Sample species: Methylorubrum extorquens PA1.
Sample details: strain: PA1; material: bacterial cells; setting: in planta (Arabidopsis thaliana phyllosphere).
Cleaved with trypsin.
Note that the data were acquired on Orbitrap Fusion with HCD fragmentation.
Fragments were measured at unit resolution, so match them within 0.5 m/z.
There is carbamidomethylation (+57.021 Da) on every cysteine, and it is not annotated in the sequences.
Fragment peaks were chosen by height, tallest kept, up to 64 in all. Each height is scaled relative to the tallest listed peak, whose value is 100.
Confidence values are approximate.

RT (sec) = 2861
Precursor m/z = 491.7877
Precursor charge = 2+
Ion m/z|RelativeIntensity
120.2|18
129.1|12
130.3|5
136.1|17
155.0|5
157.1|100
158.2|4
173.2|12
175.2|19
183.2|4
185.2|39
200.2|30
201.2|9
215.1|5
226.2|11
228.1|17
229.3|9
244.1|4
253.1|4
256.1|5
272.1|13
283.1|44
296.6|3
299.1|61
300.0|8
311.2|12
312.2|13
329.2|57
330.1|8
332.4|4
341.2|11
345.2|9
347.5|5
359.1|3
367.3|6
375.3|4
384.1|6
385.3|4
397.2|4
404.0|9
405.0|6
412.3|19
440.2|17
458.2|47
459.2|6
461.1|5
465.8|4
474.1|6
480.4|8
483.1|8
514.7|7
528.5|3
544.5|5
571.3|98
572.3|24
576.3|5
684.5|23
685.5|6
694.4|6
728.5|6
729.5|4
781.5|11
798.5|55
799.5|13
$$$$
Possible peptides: {"AINLIEPGR": 0.99}
Mods: none
Molecular formula: C43H75N13O13
Calculated mass: 981.5607 Da
Precursor error: +0.1 ppm
Stretches of unproven order: A1-I2, P7-G8
Labelled peaks: 157.1 = a2 or y1-H2O; 175.2 = y1; 185.2 = b2; 215.1 = y2-NH3; 299.1 = b3; 311.2 = y3-H2O; 312.2 = y3-NH3; 329.2 = y3; 412.3 = b4; 440.2 = y4-H2O; 458.2 = y4; 459.2 = y4 isotope; 483.1 = precursor-H2O^2; 571.3 = y5; 572.3 = y5 isotope; 684.5 = y6; 685.5 = y6 isotope; 781.5 = y7-NH3; 798.5 = y7; 799.5 = y7 isotope